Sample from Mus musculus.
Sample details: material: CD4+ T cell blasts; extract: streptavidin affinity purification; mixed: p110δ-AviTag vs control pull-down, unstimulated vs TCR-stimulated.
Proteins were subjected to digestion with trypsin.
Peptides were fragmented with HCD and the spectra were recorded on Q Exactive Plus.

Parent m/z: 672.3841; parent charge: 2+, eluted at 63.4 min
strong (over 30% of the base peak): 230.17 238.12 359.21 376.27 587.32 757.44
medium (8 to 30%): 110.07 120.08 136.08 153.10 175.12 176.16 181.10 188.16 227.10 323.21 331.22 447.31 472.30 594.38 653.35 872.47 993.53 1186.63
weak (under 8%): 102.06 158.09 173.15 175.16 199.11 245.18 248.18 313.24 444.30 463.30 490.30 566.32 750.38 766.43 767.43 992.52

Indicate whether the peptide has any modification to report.
Affirmative: a TMT 6/10/11-plex tag on the N-terminus, deamidation on N3 and a TMT 6/10/11-plex tag on K7.

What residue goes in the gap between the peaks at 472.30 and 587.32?
The match is asparagine (N) with deamidation: gap 115.02, residue mass 115.03.

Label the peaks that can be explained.
376.27 y1 +K[TMT6plex], 447.31 y2 +A, 594.38 y3 +F, 757.44 y4 +Y, 872.47 y5 +N[Deamidated], 359.21 b1 +[TMT6plex]-E, 472.30 b2 +L, 587.32 b3 +N[Deamidated], 750.38 b4 +Y, 331.22 a1, 444.30 a2, 102.06 imm. E, 120.08 imm. F, 136.08 imm. Y, 230.17 tag ion

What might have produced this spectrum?
[TMT6plex]-ELN[Deamidated]YFAK[TMT6plex]
Match probability: 0.99
Could also be: -